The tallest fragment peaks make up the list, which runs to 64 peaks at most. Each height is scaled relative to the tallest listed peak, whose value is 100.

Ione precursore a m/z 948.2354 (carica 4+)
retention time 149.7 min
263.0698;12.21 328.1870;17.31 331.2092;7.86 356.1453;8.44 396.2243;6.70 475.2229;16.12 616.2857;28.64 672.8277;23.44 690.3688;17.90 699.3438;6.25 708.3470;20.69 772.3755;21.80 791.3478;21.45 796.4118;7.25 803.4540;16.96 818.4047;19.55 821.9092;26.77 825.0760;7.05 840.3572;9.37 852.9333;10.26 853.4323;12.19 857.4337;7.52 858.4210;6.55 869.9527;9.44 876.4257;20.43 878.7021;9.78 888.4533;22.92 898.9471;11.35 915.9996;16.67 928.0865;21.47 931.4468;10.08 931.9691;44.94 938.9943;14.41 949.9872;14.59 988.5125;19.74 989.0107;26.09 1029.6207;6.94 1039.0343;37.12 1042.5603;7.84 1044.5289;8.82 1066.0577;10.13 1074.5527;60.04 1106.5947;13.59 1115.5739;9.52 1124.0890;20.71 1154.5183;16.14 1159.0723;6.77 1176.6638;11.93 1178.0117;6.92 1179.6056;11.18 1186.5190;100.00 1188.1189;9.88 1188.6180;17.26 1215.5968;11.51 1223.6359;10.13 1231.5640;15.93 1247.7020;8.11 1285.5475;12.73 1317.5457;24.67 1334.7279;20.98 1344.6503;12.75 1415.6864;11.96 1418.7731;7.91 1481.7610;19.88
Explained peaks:
1106.5947: y10
1418.7731: y13 +QAI
852.9333: y16^2 +NGD
888.4533: y17^2 +A
931.9691: y18^2 +S
988.5125: y19^2 +I
1039.0343: y20^2 +T
1074.5527: y21^2 +A
1124.0890: y22^2 +V
1188.1189: y23^2 +Q
1223.6359: y24^2 +A
876.4257: b8
1231.5640: b11 +PEE
616.2857: b11^2
1344.6503: b12 +I
672.8277: b12^2
1415.6864: b13 +A
708.3470: b13^2
772.3755: b14^2 +Q
821.9092: b15^2 +V
857.4337: b16^2 +A
1042.5603: y21-CH4SO^2
1115.5739: y22-NH3^2
1179.6056: y23-NH3^2
858.4210: b8-H2O
699.3438: b13-H2O^2
898.9471: b17-H2O^2
356.1453: int PEE
853.4323: y16^2 13C
989.0107: y19^2 13C
1188.6180: y23^2 13C
Hits: {"TM[Oxidation]SRPVSTPEEIAQVATISANGDQAIGNLISEAM[Oxidation]KK": 0.90}
Chemical formula: C158H269N45O58S2
Cleavages seen: 13 of 35
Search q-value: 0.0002
Protein: Heat shock protein 60A (Hsp60A, O02649)
Protein positions: 153-188
Precursor neutral mass: 3788.912 Da
Order not fixed by the main ion series: T1-T8, P9-E11, N21-D23, Q24-I26, G27-K36

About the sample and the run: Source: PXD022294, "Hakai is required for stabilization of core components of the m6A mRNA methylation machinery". Sample from Drosophila melanogaster. Sample details: strain: S2R+; material: cells; silac mix: Hakai knockdown (heavy) vs lacZ control knockdown (light), forward. Proteins were cut into peptides with trypsin. Which instrument and fragmentation? Q Exactive Plus and HCD.